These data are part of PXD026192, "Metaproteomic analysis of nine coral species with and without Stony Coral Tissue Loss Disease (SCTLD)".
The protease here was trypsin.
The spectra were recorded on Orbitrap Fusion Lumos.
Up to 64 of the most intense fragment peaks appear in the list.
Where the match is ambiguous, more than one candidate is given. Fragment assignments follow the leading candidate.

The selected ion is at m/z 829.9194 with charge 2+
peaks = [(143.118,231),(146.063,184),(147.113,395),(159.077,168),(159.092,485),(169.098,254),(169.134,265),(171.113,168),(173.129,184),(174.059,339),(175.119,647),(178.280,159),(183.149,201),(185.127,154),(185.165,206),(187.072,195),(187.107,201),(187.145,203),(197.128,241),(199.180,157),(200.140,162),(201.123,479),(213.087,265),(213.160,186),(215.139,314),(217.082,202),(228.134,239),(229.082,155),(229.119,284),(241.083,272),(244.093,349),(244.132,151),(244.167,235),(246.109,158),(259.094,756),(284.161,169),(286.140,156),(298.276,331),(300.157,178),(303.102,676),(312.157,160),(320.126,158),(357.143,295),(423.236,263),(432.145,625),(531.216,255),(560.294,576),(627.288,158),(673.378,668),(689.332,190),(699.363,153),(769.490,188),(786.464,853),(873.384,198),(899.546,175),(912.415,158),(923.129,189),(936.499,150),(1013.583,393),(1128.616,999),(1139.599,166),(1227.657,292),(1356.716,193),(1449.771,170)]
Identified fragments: 175.119: y1 +R, 423.236: y3 +TF, 560.294: y4 +H, 673.378: y5 +I, 786.464: y6 +I, 899.546: y7 +I, 1013.583: y8 +N, 1128.616: y9 +D, 1356.716: y11 +EV, 174.059: b1 +[Acetyl]-M, 303.102: b2 +E, 432.145: b3 +E, 531.216: b4 +V, 146.063: a1
Proposed sequence: [Acetyl]-MEEVDNIIIHTFR
Confidence: firm
Modifications: acetylation on the N-terminus
Precursor mass error: +6.5 ppm
Cleavages seen: 11 of 12
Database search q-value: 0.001
Neutral mass: 1657.824 Da
Order not fixed by the main ion series: T11-F12